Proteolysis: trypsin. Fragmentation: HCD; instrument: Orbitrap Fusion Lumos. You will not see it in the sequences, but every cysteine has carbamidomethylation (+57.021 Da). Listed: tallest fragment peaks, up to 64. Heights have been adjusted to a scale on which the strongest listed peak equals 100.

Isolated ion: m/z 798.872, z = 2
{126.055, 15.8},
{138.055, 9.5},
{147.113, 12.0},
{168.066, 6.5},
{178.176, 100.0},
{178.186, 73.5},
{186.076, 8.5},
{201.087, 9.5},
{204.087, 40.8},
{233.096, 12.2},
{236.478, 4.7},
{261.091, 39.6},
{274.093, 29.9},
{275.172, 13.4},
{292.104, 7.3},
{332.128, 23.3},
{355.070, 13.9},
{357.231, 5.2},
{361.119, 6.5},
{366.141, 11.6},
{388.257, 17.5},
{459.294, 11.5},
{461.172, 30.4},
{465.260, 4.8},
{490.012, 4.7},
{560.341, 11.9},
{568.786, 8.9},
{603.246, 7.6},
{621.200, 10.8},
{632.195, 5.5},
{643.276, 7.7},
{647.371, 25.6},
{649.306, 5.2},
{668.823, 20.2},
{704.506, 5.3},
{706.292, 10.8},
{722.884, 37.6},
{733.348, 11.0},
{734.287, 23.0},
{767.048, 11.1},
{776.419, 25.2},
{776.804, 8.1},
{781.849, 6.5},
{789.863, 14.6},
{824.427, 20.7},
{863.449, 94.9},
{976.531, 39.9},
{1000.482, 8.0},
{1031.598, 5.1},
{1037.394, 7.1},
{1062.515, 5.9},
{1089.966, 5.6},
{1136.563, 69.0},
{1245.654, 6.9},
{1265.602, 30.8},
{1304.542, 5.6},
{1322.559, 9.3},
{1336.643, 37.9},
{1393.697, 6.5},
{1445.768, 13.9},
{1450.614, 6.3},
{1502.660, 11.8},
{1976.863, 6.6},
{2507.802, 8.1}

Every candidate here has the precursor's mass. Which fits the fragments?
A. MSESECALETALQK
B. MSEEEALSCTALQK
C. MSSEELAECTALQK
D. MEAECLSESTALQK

The answer is D, MEAECLSESTALQK. Tally of matched b and y ions: 9 for A, 9 for B, 9 for C and 23 for D.

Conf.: 0.99
Peak identities: 147.113: y1, 201.087: internal-EA, 233.096: a2, 261.091: b2, 275.172: y2, 332.128: b3, 361.119: internal-AEC, 388.257: y3, 459.294: y4, 461.172: b4, 560.341: y5, 568.786: y10++, 621.200: b5, 647.371: y6, 668.823: y12++, 706.292: a6, 733.348: y13++, 734.287: b6, 776.419: y7, 789.863: precursor-H2O++, 863.449: y8, 976.531: y9, 1037.394: b9, 1136.563: y10, 1265.602: y11, 1304.542: b12-H2O, 1322.559: b12, 1336.643: y12, 1450.614: b13